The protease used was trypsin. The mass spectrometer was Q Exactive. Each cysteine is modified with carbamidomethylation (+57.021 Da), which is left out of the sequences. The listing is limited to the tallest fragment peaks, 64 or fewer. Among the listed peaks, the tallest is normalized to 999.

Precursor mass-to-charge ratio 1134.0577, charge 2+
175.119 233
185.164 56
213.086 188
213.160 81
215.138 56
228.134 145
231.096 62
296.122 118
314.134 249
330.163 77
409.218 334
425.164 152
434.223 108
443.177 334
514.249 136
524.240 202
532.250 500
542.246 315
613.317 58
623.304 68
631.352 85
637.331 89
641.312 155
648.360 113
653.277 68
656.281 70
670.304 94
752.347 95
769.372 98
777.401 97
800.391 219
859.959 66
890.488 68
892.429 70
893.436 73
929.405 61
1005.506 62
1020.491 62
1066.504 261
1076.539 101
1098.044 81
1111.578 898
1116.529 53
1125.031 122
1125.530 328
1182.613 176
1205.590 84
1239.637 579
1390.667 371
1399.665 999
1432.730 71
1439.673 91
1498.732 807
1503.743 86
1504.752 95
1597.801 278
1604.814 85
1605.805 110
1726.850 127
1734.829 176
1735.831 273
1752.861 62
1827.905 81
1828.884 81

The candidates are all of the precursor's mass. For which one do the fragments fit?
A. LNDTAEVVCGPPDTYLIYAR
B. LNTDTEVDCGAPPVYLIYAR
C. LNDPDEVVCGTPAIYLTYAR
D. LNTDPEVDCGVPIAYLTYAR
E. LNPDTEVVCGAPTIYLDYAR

(E)
b and y ions matched to peaks: 6 for A, 4 for B, 5 for C, 9 for D and 16 for E.

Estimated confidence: 99%
Fragment matches:
y1: 175.119
y3: 409.218
y5: 637.331
y6: 800.391
y9: 1111.578
y10: 1182.613
y11: 1239.637
y12: 1399.665
y13: 1498.732
y14: 1597.801
y15: 1726.850
y16: 1827.905
y18++: 1020.491
b2: 228.134
b6: 670.304
b7: 769.372
b6-NH3: 653.277
b7-NH3: 752.347
precursor-NH3++: 1125.530
int. PD: 213.086
int. TI: 215.138
int. TE: 231.096
int. PDT-H2O: 296.122
int. PDT: 314.134
int. TEV: 330.163
int. PDTE: 443.177
int. PDTEV: 542.246
int. PDTEVV: 641.312